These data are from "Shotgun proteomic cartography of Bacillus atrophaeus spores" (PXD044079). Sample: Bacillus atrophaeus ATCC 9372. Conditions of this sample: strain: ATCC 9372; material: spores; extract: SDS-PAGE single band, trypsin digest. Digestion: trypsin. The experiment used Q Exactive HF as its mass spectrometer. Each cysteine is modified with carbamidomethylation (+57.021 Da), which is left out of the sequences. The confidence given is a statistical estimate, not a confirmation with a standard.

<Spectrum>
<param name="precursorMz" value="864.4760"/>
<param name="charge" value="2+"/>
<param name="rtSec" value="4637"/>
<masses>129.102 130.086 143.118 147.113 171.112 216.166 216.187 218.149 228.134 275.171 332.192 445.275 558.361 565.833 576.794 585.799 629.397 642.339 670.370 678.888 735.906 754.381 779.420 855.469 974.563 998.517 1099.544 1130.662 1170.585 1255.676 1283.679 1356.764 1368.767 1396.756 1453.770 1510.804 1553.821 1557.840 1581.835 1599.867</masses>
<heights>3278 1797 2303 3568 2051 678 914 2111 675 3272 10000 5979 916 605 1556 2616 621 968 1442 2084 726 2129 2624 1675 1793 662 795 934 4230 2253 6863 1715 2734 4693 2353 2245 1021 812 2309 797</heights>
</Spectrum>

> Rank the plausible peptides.
AVSNPERPFTAIIGGAK [0.99]

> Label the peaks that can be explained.
- 147.11: y1
- 218.15: y2
- 275.17: y3
- 332.19: y4
- 445.28: y5
- 558.36: y6
- 629.40: y7
- 974.56: y10
- 1130.66: y11
- 565.83: y11(2+)
- 1356.76: y13
- 678.89: y13(2+)
- 735.91: y14(2+)
- 1557.84: y15
- 779.42: y15(2+)
- 171.11: b2
- 754.38: b7
- 1099.54: b10
- 1170.59: b11
- 585.80: b11(2+)
- 1283.68: b12
- 642.34: b12(2+)
- 1396.76: b13
- 1453.77: b14
- 1510.80: b15
- 1581.84: b16
- 129.10: y1-H2O
- 130.09: y1-NH3
- 670.37: y13-NH3(2+)
- 576.79: b11-H2O(2+)
- 143.12: a2
- 1255.68: a12
- 1368.77: a13
- 855.47: prec-H2O(2+)
- 228.13: int. IGG

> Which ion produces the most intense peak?
You are looking at y4 at m/z 332.192, which corresponds to the last 4 residues (GGAK), charge 1+.

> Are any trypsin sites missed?
Missed sites: 0.

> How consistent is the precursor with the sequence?
With a calculated m/z of 864.4756, the error comes to +0.5 ppm.

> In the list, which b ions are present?
b2, b7, b10, b11, b12, b13, b14, b15 and b16.